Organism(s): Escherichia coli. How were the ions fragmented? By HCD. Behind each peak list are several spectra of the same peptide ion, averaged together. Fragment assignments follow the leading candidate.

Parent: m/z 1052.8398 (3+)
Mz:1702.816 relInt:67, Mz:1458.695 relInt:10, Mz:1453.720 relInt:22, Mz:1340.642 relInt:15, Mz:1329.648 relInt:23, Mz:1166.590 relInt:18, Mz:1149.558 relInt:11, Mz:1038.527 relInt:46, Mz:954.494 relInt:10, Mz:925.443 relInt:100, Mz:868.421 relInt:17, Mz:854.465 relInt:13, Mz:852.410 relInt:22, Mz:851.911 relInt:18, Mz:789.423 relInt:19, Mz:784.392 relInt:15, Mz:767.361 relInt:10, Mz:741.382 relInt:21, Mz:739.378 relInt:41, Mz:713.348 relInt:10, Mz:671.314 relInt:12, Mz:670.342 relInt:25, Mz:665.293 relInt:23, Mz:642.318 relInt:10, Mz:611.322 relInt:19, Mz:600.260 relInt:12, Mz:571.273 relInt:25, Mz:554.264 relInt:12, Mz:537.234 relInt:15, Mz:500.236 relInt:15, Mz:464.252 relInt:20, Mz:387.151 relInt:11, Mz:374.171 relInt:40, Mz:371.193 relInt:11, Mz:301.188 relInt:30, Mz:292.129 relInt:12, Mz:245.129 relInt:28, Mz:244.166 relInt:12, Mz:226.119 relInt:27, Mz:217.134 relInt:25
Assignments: 244.166 is y_2; 301.188 is y_3; 464.252 is y_4; 611.322 is y_5; 739.378 is y_7; 868.421 is y_8; 925.443 is y_9; 1038.527 is y_10; 1166.590 is y_11; 1329.648 is y_12; 1458.695 is y_13; 1702.816 is y_15; 851.911 is y_15^2; 387.151 is b_4; 500.236 is b_5; 571.273 is b_6; 670.342 is b_7; 741.382 is b_8; 854.465 is b_9; 1149.558 is y_11-NH3; 217.134 is int. PF-CO; 245.129 is int. PF; 292.129 is int. YQ; 371.193 is int. ADLA; 374.171 is int. PFE; 537.234 is int. PFEY; 665.293 is int. PFEYQ; 852.410 is y_15^2 isotope
Likeliest peptide: AEADLAVALEEN[Deamidated]NIPFEYQLGEGAFYGPK
Confidence: 50%
Alternatives: AEADLAVALEENN[Deamidated]IPFEYQLGEGAFYGPK (confidence 45%)
Species: Escherichia coli